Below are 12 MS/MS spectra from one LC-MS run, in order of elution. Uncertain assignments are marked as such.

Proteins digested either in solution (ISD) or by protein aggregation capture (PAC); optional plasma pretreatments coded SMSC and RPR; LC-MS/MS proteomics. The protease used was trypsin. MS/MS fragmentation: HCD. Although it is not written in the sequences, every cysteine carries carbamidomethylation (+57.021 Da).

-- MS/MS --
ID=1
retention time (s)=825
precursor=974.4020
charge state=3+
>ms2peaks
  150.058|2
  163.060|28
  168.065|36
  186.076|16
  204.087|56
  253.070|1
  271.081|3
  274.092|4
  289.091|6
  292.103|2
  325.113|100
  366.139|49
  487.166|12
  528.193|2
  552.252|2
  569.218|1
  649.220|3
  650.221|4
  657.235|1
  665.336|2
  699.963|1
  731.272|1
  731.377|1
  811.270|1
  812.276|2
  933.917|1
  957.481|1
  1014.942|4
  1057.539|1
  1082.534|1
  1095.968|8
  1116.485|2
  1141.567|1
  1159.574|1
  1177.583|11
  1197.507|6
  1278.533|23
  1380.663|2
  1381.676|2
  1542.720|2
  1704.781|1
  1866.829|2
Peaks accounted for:
- ox HexNAc-2H2O, 168.065
- ox HexNAc-H2O, 186.076
- ox HexNAc, 204.087
- ox HexHexNAc, 366.139
- ox Hex2HexNAc, 528.193
- b(5), 552.252
- b(6), 665.336
- Y5++, 933.917
- Y1, 1177.583
- Y2, 1380.663
- Y2 iso1, 1381.676
- Y3, 1542.720
- Y4, 1704.781
- Y5, 1866.829
Call: NQTHAIYK plus an N-glycan near 1947 Da; its composition is open
Chance of being right: 0.90
Measured neutral mass: 2920.184 Da

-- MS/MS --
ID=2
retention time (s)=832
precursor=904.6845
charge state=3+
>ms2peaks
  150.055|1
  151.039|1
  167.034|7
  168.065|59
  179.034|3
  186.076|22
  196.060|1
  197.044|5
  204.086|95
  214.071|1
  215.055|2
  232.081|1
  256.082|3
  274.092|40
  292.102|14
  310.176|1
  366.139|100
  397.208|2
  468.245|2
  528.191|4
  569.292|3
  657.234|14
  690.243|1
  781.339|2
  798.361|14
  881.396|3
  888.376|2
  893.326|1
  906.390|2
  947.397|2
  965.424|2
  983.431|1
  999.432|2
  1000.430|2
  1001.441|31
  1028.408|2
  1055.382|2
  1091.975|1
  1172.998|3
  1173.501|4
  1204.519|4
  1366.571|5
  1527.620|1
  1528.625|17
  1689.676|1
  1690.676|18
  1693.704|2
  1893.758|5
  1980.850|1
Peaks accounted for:
- ox HexNAc-2H2O, 168.065
- ox HexNAc-H2O, 186.076
- ox HexNAc, 204.086
- ox NeuAc-H2O, 274.092
- ox NeuAc, 292.102
- y(2), 310.176
- ox HexHexNAc, 366.139
- y(3), 397.208
- y(4), 468.245
- ox Hex2HexNAc, 528.191
- y(5), 569.292
- ox HexHexNAcNeuAc, 657.234
- Y0, 798.361
- Y1, 1001.441
- Y2, 1204.519
- Y3, 1366.571
- Y4, 1528.625
- Y5, 1690.676
Call: N[Glycan:HexNAc4Hex5NeuAc1]DTASYK
Chance of being right: 0.90
Precursor error: -0.3 ppm
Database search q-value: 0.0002
Measured neutral mass: 2711.032 Da

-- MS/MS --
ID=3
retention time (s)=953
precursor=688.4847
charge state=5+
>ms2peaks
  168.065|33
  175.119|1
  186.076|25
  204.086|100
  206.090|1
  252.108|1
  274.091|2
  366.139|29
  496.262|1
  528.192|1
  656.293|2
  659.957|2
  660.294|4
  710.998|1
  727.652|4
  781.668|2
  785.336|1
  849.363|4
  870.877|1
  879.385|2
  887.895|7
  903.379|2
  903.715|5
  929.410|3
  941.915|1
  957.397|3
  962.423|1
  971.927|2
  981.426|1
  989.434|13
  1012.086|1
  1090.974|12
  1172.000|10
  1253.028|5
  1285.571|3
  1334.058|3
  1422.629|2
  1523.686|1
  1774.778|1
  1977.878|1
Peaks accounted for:
- ox HexNAc-2H2O, 168.065
- y(1), 175.119
- ox HexNAc-H2O, 186.076
- ox HexNAc, 204.086
- b(2), 252.108
- ox HexHexNAc, 366.139
- y(4), 496.262
- ox Hex2HexNAc, 528.192
- y(5), 656.293
- Y1+++, 659.957
- Y1+++ iso1, 660.294
- Y2+++, 727.652
- Y3+++, 781.668
- y(6), 785.336
- Y0++, 887.895
- Y1++, 989.434
- Y2++, 1090.974
- Y3++, 1172.000
- Y4++, 1253.028
- y(11), 1285.571
- Y5++, 1334.058
- y(12), 1422.629
- y(13), 1523.686
- Y0, 1774.778
- Y1, 1977.878
Call: N[Glycan:HexNAc5Hex4]HTHGACLVECPSHR
Chance of being right: 0.90
Precursor error: +0.1 ppm
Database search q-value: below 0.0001
Measured neutral mass: 3437.387 Da

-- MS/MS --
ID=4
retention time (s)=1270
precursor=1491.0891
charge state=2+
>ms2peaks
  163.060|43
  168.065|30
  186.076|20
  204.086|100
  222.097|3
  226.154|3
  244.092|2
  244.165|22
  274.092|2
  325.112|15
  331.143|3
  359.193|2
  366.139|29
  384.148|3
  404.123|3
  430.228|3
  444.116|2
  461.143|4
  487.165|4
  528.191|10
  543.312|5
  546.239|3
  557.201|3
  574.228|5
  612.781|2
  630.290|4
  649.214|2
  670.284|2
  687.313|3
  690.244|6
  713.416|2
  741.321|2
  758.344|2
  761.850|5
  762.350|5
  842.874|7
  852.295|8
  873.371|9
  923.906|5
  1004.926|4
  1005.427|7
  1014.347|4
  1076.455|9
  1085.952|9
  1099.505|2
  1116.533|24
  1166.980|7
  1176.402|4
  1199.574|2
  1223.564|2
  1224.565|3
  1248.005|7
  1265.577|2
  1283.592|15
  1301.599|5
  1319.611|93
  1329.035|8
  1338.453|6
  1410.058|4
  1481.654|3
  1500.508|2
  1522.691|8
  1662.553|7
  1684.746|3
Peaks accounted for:
- ox HexNAc-2H2O, 168.065
- ox HexNAc-H2O, 186.076
- ox HexNAc, 204.086
- y(2)-H2O, 226.154
- b(2), 244.092
- y(2), 244.165
- internal CGI, 331.143
- y(3), 359.193
- ox HexHexNAc, 366.139
- b(3), 404.123
- y(4), 430.228
- b(4)-NH3, 444.116
- b(4), 461.143
- ox Hex2HexNAc, 528.191
- y(5), 543.312
- b(5)-NH3, 557.201
- b(5), 574.228
- b(6)-NH3, 670.284
- b(6), 687.313
- y(7), 713.416
- b(7)-NH3, 741.321
- b(7), 758.344
- Y2++, 761.850
- Y2++ iso1, 762.350
- Y3++, 842.874
- b(8), 873.371
- Y4++, 923.906
- Y5++, 1004.926
- Y5++ iso1, 1005.427
- Y0, 1116.533
- Y1, 1319.611
- Y2, 1522.691
- Y3, 1684.746
Call: NECGILADPK with an N-glycan of about 1865 Da, composition not settled
Chance of being right: 0.90
Measured neutral mass: 2980.164 Da

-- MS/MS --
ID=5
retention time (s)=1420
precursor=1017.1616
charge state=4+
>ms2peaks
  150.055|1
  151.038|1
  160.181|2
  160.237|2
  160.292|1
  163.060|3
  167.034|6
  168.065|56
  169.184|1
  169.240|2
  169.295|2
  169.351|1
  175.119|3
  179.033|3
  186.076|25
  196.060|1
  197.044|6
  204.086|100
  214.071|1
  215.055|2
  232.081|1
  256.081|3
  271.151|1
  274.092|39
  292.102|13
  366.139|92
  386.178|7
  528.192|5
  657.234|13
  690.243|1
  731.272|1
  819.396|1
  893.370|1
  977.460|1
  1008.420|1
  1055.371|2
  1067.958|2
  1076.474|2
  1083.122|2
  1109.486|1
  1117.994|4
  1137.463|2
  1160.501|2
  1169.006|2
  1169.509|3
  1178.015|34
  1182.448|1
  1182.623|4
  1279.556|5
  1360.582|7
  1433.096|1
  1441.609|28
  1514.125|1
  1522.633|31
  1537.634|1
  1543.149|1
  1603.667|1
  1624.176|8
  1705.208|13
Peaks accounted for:
- ox HexNAc-2H2O, 168.065
- y(1), 175.119
- ox HexNAc-H2O, 186.076
- ox HexNAc, 204.086
- b(2), 271.151
- ox NeuAc-H2O, 274.092
- ox NeuAc, 292.102
- ox HexHexNAc, 366.139
- b(3), 386.178
- ox Hex2HexNAc, 528.192
- ox HexHexNAcNeuAc, 657.234
- b(8), 893.370
- Y0++, 1076.474
- Y1++, 1178.015
- b(10), 1182.448
- Y2++, 1279.556
- Y3++, 1360.582
- Y4++, 1441.609
- Y5++, 1522.633
- b(13), 1537.634
Call: RNDAGSYECEIQNPASAN[Glycan:HexNAc4Hex5NeuAc1]R
Chance of being right: 0.90
Precursor error: +0.1 ppm
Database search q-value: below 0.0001
Measured neutral mass: 4064.617 Da

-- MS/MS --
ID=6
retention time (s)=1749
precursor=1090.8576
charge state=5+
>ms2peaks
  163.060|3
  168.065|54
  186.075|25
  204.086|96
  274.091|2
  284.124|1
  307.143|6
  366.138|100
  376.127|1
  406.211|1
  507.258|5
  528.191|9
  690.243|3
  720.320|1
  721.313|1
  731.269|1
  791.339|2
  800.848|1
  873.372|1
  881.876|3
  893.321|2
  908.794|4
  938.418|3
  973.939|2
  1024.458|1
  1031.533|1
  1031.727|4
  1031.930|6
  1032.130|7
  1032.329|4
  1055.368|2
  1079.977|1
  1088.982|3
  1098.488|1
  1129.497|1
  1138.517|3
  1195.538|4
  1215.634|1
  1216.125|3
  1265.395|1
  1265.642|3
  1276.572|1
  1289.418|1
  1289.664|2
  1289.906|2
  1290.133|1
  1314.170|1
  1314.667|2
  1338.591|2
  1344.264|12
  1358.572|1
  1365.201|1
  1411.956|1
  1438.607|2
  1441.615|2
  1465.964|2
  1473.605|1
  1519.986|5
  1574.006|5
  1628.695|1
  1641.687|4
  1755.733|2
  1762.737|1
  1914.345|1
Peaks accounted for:
- ox HexNAc-2H2O, 168.065
- ox HexNAc-H2O, 186.075
- ox HexNAc, 204.086
- internal PAD, 284.124
- y(2), 307.143
- ox HexHexNAc, 366.138
- b(3), 376.127
- y(3), 406.211
- y(4), 507.258
- ox Hex2HexNAc, 528.191
- b(12)++, 721.313
- b(14)-H2O++, 791.339
- b(15)-NH3++, 873.372
- b(15)++, 881.876
- b(16)++, 938.418
- b(17)++, 973.939
- b(18)++, 1024.458
- b(19)-H2O++, 1079.977
- b(19)++, 1088.982
- b(9), 1098.488
- b(20)++, 1138.517
- b(21)++, 1195.538
- Y0+++, 1276.572
- Y1+++, 1344.264
- Y2+++, 1411.956
- y(12), 1438.607
- b(12), 1441.615
- Y3+++, 1465.964
- Y4+++, 1519.986
- Y5+++, 1574.006
- b(15), 1762.737
- Y0++, 1914.345
Call: CSQKPVTHCVEDGTYLATEVNPADTCCN[Glycan:HexNAc4Hex5]ITVCK
Chance of being right: 0.90
Precursor error: -0.5 ppm
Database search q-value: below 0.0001
Measured neutral mass: 5449.252 Da

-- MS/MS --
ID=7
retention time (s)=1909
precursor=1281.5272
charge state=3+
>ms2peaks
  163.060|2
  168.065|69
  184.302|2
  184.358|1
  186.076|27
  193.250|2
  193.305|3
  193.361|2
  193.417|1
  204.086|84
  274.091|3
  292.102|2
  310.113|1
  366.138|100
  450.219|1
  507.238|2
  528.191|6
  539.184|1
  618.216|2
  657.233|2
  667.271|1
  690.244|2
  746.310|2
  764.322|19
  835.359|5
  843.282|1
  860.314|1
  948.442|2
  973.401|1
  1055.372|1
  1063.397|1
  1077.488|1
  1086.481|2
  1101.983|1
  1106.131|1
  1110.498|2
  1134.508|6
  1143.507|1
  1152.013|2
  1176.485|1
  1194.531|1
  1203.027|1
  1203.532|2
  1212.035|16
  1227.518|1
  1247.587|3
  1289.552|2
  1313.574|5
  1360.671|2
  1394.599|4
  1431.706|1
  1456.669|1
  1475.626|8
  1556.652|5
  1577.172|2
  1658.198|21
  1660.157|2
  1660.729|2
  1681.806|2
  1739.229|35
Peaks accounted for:
- ox HexNAc-2H2O, 168.065
- ox HexNAc-H2O, 186.076
- ox HexNAc, 204.086
- b(3)-H2O, 292.102
- b(3), 310.113
- ox HexHexNAc, 366.138
- y(4), 450.219
- y(5), 507.238
- ox Hex2HexNAc, 528.191
- b(5), 539.184
- internal PCGSTD, 618.216
- y(6), 667.271
- y(7)-H2O, 746.310
- y(7), 764.322
- y(8), 835.359
- b(8)-NH3, 843.282
- b(8), 860.314
- y(9), 948.442
- b(9), 973.401
- y(10), 1077.488
- b(10), 1086.481
- Y0++, 1110.498
- y(11), 1134.508
- b(11), 1143.507
- Y1++, 1212.035
- y(12), 1247.587
- Y2++, 1313.574
- y(13), 1360.671
- Y3++, 1394.599
- y(14), 1431.706
- b(14), 1456.669
- Y4++, 1475.626
- Y5++, 1556.652
- y(16), 1681.806
Call: GDHNDSYALLGELAPCGSTDK, glycosylated (about 1623 Da of glycan, composition uncertain)
Chance of being right: 0.90
Measured neutral mass: 3841.560 Da

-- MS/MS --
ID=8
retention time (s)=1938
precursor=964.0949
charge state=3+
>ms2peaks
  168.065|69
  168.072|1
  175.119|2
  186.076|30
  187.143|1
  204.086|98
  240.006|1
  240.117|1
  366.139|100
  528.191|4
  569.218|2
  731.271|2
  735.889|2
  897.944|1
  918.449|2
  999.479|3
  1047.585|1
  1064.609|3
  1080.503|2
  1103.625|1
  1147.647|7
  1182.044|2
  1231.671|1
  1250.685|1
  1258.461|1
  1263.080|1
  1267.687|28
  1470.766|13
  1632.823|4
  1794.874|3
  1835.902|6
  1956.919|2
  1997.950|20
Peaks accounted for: nothing assigned
Call: unassigned
Measured neutral mass: 2889.263 Da

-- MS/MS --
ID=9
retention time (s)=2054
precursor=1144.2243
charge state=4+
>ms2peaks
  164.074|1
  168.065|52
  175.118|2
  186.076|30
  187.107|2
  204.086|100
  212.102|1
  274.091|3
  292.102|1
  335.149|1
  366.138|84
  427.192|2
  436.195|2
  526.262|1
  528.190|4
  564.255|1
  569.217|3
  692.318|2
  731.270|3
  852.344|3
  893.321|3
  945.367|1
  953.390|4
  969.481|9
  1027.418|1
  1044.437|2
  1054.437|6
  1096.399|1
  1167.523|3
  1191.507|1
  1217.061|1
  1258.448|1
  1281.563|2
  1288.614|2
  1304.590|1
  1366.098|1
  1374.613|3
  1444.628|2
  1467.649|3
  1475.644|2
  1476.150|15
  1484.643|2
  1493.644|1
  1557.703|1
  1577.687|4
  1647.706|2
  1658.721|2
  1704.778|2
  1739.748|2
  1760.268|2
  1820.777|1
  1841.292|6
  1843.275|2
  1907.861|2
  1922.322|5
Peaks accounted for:
- ox HexNAc-2H2O, 168.065
- y(1), 175.118
- ox HexNAc-H2O, 186.076
- a(2), 187.107
- ox HexNAc, 204.086
- internal PN, 212.102
- y(2), 335.149
- ox HexHexNAc, 366.138
- internal PNSQ, 427.192
- y(3), 436.195
- internal PNSQV, 526.262
- ox Hex2HexNAc, 528.190
- y(4), 564.255
- y(5), 692.318
- y(6), 852.344
- b(9), 945.367
- y(7), 953.390
- b(10)-NH3, 1027.418
- b(10), 1044.437
- y(8), 1054.437
- y(9), 1167.523
- b(11), 1191.507
- y(10), 1281.563
- b(12), 1304.590
- Y0++, 1374.613
- y(11), 1444.628
- b(13), 1467.649
- Y1++, 1476.150
- y(12), 1557.703
- Y2++, 1577.687
- Y3++, 1658.721
- y(13), 1704.778
- Y4++, 1739.748
- Y5++, 1820.777
Call: DVGSCPNSQVFLYNLTTCQQTCR with an N-glycan of about 1826 Da, composition not settled
Chance of being right: 0.90
Measured neutral mass: 4572.868 Da

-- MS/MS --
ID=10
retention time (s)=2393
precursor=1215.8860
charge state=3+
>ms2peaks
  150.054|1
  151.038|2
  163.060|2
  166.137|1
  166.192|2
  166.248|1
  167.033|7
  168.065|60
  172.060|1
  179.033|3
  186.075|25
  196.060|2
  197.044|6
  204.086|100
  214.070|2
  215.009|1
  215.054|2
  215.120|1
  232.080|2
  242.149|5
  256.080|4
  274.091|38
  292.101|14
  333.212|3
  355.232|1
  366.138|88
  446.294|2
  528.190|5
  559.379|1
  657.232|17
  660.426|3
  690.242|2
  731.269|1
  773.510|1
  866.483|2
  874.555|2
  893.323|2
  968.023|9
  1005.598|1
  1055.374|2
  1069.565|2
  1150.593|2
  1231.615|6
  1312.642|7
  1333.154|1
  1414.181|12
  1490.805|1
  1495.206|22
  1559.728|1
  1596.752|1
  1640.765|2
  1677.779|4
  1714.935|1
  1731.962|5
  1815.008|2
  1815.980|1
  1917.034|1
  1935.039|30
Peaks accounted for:
- ox HexNAc-2H2O, 168.065
- ox HexNAc-H2O, 186.075
- ox HexNAc, 204.086
- b(2), 242.149
- ox NeuAc-H2O, 274.091
- ox NeuAc, 292.101
- y(3), 333.212
- b(3), 355.232
- ox HexHexNAc, 366.138
- y(4), 446.294
- ox Hex2HexNAc, 528.190
- y(5), 559.379
- ox HexHexNAcNeuAc, 657.232
- y(6), 660.426
- y(7), 773.510
- Y0++, 866.483
- y(8), 874.555
- Y1++, 968.023
- y(9), 1005.598
- Y2++, 1069.565
- Y3++, 1150.593
- Y4++, 1231.615
- Y5++, 1312.642
- Y0, 1731.962
- Y1, 1935.039
Call: LQLSNGN[Glycan:HexNAc4Hex5NeuAc1]MTLTLLSVK
Chance of being right: 0.90
Precursor error: -0.3 ppm
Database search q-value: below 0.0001
Measured neutral mass: 3644.636 Da

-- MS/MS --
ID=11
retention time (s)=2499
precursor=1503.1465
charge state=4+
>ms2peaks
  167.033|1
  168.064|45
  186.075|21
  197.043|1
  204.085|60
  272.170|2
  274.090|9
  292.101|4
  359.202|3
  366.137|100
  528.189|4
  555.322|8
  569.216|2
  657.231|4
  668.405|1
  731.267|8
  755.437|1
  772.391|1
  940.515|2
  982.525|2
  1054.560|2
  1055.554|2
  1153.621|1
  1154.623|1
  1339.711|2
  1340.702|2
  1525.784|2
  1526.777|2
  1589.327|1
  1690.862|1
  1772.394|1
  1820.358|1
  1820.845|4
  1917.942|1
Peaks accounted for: nothing assigned
Call: none found
Measured neutral mass: 6008.557 Da

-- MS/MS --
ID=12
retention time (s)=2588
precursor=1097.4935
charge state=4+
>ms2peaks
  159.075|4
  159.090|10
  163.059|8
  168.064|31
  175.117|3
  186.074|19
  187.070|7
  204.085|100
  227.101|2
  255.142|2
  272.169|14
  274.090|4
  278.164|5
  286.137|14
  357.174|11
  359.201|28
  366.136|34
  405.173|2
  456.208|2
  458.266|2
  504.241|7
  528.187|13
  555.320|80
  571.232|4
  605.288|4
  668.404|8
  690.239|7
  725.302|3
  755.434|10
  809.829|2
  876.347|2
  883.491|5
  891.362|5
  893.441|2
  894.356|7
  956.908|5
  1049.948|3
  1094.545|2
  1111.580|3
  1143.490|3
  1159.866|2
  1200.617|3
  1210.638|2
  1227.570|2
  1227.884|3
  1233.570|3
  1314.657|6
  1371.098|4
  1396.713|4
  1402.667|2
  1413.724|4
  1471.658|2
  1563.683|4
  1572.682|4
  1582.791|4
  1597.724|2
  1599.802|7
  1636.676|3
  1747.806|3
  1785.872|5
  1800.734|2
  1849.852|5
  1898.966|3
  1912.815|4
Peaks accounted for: nothing assigned
Call: no reliable match
Measured neutral mass: 4385.945 Da